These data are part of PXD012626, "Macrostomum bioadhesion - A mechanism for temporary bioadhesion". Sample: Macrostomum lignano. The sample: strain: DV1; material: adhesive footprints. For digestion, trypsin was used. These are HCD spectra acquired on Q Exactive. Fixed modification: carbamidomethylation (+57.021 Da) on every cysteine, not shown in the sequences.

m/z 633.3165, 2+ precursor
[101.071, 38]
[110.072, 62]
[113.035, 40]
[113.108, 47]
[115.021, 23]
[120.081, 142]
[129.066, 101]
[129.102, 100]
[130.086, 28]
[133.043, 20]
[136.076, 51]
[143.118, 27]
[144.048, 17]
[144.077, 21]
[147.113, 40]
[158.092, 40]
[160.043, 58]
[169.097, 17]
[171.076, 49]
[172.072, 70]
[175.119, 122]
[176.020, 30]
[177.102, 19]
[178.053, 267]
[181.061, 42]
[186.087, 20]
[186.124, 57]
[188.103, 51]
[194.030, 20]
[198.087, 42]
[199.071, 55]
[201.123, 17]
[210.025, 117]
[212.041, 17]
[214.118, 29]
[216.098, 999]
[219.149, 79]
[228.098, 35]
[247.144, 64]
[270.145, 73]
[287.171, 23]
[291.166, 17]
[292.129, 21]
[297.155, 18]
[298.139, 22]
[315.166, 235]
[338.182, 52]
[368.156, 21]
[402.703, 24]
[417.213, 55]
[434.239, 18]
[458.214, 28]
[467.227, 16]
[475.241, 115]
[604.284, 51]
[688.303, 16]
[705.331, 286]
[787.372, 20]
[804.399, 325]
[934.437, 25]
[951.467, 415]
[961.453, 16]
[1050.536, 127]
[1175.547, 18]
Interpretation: TNVFVTEHYR
Match probability: 99%
PTMs: none; Precursor error: -1.3 ppm; Backbone bonds with an ion: 8 of 9
Explained peaks:
  216.10 b2
  951.47 y7
  804.40 y6
  705.33 y5
  315.17 b3
  120.08 imm. F
  1050.54 y8
  175.12 y1
  475.24 y3
  219.15 int(VF-CO)
  247.14 int(VF)
  110.07 imm. H
  186.12 int(NV-CO)
  199.07 b2-NH3
  338.18 y2
  188.10 a2
  136.08 imm. Y
  604.28 y4
  198.09 b2-H2O
  158.09 y1-NH3
  214.12 int(NV)
  458.21 y3-NH3
  934.44 y7-NH3
  402.70 y6²⁺
  287.17 a3
  298.14 b3-NH3
  368.16 int(TEH)
  787.37 y6-NH3
  297.16 b3-H2O
  201.12 int(VT)
  688.30 y5-NH3
  467.23 y7-H2O²⁺